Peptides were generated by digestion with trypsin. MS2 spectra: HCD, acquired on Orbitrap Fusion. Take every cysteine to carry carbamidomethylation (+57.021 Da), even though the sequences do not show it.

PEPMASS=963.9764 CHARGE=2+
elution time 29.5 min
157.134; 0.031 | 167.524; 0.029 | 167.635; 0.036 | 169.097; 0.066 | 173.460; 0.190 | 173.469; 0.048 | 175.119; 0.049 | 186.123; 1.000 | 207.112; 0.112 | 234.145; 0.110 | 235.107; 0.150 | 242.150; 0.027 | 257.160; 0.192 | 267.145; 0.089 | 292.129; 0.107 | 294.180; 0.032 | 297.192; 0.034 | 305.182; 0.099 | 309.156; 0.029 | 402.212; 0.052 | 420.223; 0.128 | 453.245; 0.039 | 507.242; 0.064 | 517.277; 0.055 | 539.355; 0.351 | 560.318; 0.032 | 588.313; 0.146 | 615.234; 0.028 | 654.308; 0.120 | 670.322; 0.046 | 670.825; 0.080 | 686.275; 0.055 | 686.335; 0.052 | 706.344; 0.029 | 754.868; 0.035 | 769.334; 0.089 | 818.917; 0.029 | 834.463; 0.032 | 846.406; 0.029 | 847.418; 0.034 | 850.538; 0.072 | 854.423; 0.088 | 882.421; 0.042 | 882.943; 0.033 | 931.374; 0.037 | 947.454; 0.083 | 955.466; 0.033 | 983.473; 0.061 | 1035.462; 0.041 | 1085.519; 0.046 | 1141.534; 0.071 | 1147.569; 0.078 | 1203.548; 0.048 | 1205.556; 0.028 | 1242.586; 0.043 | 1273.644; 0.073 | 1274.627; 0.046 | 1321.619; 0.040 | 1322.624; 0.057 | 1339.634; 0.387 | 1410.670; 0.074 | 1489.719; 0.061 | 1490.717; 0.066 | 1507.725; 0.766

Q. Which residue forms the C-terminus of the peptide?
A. That is lysine (K).

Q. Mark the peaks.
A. y2 +SK = 234.145, y3 +A = 305.182, y5 +SD = 507.242, y6 +F = 654.308, y7 +D = 769.334, y8 +L = 882.421, y9 +T = 983.473, y11 +GT = 1141.534, y12 +T = 1242.586, y13 +P = 1339.634, y13^2 = 670.322, y14 +A = 1410.670, b2 +YA = 235.107, b3 +G = 292.129, b4 +K = 420.223, b5 +P = 517.277, b6 +A = 588.313, b13 = 1273.644, y13-H2O = 1321.619, b4-H2O = 402.212, b15-H2O = 1489.719, b15-NH3 = 1490.717, a2 = 207.112, a6 = 560.318, prec-NH3^2 = 955.466, internal PA = 169.097, internal GK = 186.123, internal AGK = 257.160, internal KPA = 297.192, y13-H2O+i = 1322.624

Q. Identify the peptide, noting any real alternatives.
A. YAGKPAPTGTTLDFSDASK [0.99]